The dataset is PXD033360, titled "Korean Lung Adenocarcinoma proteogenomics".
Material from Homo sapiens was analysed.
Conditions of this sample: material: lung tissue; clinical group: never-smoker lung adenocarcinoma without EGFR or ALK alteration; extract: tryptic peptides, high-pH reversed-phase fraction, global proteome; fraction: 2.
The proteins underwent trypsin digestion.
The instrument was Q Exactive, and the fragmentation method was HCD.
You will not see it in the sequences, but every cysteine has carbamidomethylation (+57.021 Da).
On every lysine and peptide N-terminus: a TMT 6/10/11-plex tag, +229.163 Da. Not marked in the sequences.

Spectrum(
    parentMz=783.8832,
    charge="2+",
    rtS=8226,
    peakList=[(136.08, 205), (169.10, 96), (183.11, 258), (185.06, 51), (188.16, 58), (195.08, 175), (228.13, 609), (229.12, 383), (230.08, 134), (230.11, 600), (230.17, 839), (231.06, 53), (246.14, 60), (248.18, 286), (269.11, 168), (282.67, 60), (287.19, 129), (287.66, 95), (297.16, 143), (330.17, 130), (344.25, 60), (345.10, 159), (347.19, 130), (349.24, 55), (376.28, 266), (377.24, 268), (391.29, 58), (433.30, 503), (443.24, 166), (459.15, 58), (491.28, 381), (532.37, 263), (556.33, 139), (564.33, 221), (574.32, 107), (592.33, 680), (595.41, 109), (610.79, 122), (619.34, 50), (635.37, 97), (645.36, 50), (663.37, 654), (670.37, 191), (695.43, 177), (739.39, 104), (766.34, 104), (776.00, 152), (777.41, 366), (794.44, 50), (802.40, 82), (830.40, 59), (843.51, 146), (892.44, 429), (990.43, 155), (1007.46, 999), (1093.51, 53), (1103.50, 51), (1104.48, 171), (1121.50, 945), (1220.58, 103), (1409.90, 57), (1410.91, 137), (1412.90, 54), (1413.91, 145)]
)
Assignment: FNTANDDNVTQV
P(correct): 0.99
Elemental formula: C63[13C]4H104N17[15N]O25
Monoisotopic mass: 1565.7525 Da
Precursor error: -0.4 ppm
Intensity explained: 65%
Protein's organism: Homo sapiens
Precursor neutral mass: 1565.752 Da
Stretches of unproven order: Q11-V12
Peak identities:
| m/z | ion |
|---|---|
| 228.13 | y2-H2O |
| 229.12 | y2-NH3 |
| 230.08 | int. ND |
| 230.11 | int. TQ |
| 230.17 | whole tag |
| 231.06 | int. DD |
| 246.14 | y2 |
| 330.17 | y3-NH3 |
| 345.10 | int. NDD |
| 347.19 | y3 |
| 349.24 | a1 |
| 377.24 | b1 |
| 459.15 | int. NDDN |
| 491.28 | b2 |
| 564.33 | a3 |
| 574.32 | b3-H2O |
| 592.33 | b3 |
| 635.37 | a4 |
| 645.36 | b4-H2O |
| 663.37 | b4 |
| 777.41 | b5 |
| 892.44 | b6 |
| 990.43 | b7-NH3 |
| 1007.46 | b7 |
| 1093.51 | a8 |
| 1103.50 | b8-H2O |
| 1104.48 | b8-NH3 |
| 1121.50 | b8 |
| 1220.58 | b9 |